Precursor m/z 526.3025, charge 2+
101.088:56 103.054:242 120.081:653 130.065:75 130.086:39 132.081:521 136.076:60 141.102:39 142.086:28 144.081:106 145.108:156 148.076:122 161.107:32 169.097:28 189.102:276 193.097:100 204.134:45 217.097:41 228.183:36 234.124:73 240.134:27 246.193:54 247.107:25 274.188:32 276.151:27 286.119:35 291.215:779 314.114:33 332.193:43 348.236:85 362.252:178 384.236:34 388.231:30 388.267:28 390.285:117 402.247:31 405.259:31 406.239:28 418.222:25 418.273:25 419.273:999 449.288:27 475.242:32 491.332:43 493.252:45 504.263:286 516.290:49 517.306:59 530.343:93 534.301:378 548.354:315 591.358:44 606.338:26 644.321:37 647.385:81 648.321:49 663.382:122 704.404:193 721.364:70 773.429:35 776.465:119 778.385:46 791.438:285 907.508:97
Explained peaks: 145.108 [intact tag], 274.188 [y(1)-NH3+], 276.151 [b(1)+], 291.215 [y(1)+], 332.193 [y(5)++], 390.285 [y(2)+], 491.332 [y(3)+], 504.263 [b(3)+], 517.306 [prec-H2O++], 530.343 [y(4)-H2O+], 548.354 [y(4)+], 644.321 [b(5)-H2O+], 663.382 [y(5)+], 776.465 [y(6)+]
Candidate: [+144.1021]-MLDGTVK[+144.1021] [almost certain]
PTMs: an iTRAQ 4-plex tag on the N-terminus and an iTRAQ 4-plex tag on K7 | Elemental formula: C40[13C]6H82N10[15N]2O13S | Theoretical neutral mass: 1050.5987 Da | Cleavages seen: 6 of 6 | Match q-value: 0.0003 | Source protein: Talin-1 (TLN1, Q9Y490) | Protein's organism: Homo sapiens | Observed mass: 1050.590 Da | Residues the ladder does not order: none

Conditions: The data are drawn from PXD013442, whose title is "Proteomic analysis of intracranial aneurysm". This sample is of Homo sapiens origin. The protease here was trypsin. Measured on LTQ Orbitrap (HCD).